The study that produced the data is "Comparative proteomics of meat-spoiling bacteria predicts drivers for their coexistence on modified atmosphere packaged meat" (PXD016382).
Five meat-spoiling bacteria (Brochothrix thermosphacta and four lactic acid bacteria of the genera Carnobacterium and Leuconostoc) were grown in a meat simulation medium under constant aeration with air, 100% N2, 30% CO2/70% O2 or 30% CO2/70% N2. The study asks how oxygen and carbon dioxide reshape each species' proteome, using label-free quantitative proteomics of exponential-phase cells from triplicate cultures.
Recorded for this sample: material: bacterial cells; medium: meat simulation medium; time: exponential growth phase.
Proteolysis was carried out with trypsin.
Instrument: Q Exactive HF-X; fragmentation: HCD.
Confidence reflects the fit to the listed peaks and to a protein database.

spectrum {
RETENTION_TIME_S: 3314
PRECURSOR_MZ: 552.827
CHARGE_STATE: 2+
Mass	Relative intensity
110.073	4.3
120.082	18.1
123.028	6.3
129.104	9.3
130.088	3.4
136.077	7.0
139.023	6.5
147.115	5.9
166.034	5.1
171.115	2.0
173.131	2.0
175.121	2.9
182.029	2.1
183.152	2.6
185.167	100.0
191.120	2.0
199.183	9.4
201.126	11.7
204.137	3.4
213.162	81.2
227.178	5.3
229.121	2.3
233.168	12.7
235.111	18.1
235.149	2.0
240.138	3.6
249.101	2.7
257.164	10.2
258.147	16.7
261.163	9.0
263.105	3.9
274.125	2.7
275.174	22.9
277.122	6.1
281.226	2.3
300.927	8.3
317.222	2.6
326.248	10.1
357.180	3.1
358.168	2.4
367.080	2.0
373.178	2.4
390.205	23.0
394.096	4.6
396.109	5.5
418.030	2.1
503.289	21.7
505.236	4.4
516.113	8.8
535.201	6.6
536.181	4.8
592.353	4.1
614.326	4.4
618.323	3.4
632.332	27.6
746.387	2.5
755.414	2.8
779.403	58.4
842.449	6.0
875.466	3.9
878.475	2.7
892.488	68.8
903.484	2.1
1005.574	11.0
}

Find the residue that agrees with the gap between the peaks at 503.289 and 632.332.
Difference 129.043, in line with glutamate (E) (residue mass 129.043).

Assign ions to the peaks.
- y1 +K, 147.115
- y2 +Q, 275.174
- y3 +D, 390.205
- y4 +L, 503.289
- y5 +E, 632.332
- y6 +F, 779.403
- y7 +L, 892.488
- y8 +L, 1005.574
- b2 +VL, 213.162
- b3 +L, 326.248
- y1-H2O, 129.104
- y1-NH3, 130.088
- y2-H2O, 257.164
- y2-NH3, 258.147
- y3-NH3, 373.178
- y5-H2O, 614.326
- y7-NH3, 875.466
- a2, 185.167
- internal LL-CO, 199.183
- internal LD-CO, 201.126
- internal LL, 227.178
- internal LD, 229.121
- internal LF-CO, 233.168
- internal LF, 261.163
- internal FE, 277.122
- internal LDQ, 357.180
- internal ELD, 358.168
- internal FELD, 505.236
- imm. F, 120.082

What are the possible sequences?
VLLFELDQK (99%)

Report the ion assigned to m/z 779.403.
The m/z 779.403 peak is y6, meaning the last 6 residues (FELDQK), charge 1+.

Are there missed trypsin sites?
Missed cleavages: none.

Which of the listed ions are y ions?
y1, y2, y3, y4, y5, y6, y7 and y8.

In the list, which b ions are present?
b2 and b3.